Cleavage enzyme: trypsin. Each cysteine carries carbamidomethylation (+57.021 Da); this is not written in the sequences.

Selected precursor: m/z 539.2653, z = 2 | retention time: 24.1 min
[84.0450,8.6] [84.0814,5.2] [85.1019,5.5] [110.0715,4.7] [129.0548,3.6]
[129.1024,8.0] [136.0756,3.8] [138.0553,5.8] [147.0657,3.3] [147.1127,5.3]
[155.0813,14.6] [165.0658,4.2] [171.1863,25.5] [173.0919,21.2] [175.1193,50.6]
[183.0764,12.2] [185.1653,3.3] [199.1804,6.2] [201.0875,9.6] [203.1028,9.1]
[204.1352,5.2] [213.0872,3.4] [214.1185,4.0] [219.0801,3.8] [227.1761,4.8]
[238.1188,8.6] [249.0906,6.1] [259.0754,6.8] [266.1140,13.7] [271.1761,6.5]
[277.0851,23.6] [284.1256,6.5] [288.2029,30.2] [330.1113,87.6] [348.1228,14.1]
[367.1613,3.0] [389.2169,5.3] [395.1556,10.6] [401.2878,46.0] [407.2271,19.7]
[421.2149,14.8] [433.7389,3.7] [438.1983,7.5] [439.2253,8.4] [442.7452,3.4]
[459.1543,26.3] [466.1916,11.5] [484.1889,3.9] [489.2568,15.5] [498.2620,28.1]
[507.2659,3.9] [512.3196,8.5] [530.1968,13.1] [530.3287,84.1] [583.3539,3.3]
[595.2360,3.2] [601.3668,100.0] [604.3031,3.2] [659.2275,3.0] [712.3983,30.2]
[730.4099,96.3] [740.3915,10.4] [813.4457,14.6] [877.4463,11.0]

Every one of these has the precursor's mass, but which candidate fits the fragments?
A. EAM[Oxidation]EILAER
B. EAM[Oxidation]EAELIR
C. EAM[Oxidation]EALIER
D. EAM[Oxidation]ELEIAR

EAM[Oxidation]EAELIR, candidate B.

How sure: 0.99
Peak labels: 601.3668 y5; 730.4099 y6; 330.1113 b3-18; 530.3287 y4; 175.1193 y1; 401.2878 y3; 712.3983 y6-18; 288.2029 y2; 459.1543 b4-18; 277.0851 internal-M[Oxidation]E; 173.0919 a2; 407.2271 y7-64^2+; 813.4457 y7-64; 348.1228 b3; 530.1968 b5-18; 183.0764 b2-18; 877.4463 y7; 201.0875 b2; 84.0450 Imm-E-18; 512.3196 y4-18; 439.2253 y7^2+; 259.0754 internal-M[Oxidation]E-18; 284.1256 b3-64; 271.1761 y2-17; 199.1804 internal-LI-28; 249.0906 internal-M[Oxidation]E-28; 227.1761 internal-LI; 507.2659 prec-64^2+; 219.0801 internal-AM[Oxidation]; 583.3539 y5-18